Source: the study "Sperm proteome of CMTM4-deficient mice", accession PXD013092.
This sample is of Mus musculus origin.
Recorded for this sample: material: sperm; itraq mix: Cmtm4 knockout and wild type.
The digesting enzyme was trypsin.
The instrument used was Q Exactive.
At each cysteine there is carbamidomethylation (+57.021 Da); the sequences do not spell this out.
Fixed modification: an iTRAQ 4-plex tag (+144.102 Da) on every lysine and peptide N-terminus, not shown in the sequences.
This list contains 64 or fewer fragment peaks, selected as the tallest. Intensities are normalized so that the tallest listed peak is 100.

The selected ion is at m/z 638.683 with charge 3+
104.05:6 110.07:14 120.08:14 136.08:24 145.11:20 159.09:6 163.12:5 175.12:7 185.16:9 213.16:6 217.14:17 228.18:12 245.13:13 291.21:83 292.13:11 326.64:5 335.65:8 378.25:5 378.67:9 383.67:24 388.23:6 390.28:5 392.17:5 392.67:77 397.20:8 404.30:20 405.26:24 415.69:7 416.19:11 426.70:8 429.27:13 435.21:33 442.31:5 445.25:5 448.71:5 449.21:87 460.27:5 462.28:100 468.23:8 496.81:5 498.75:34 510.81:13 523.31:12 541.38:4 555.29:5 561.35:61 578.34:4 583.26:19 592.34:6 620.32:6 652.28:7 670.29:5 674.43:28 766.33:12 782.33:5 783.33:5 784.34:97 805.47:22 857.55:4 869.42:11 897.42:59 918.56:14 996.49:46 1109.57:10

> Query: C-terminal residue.
That is lysine (K).

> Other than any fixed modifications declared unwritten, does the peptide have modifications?
No, nothing to report.

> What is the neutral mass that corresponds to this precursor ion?
1913.027 Da, from (m/z − 1.00728) × 3.

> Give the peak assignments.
{"y1+ +K": 291.21, "y2+ +N": 405.26, "y3+ +G": 462.28, "y4+ +V": 561.35, "y5+ +L": 674.43, "y6+ +M": 805.47, "y7+ +I": 918.56, "b2+ +DH": 397.20, "b3+ +A": 468.23, "b4+ +D": 583.26, "b4++": 292.13, "b5+ +S": 670.29, "b5++": 335.65, "b6+ +N": 784.34, "b6++": 392.67, "b7+ +I": 897.42, "b7++": 449.21, "b8+ +V": 996.49, "b8++": 498.75, "b9+ +I": 1109.57, "b9++": 555.29, "y2-NH3+": 388.23, "y3-NH3+": 445.25, "b5-H2O+": 652.28, "b5-H2O++": 326.64, "b6-H2O+": 766.33, "b6-H2O++": 383.67, "a7+": 869.42, "internal IV-CO": 185.16, "internal IV": 213.16, "internal IM-CO": 217.14, "internal IM": 245.13, "imm(M)": 104.05, "imm(H)": 110.07, "intact tag": 145.11}

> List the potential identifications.
DHADSNIVIMLVGNK
Conf.: 99%

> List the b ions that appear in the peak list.
b2, b3, b4, b5, b6, b7, b8 and b9.

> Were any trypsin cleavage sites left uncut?
No.

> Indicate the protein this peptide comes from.
Ras-related protein Rab-11B (Rab11b, P46638), residues 111 to 125 (other genes whose proteins hold it: 1).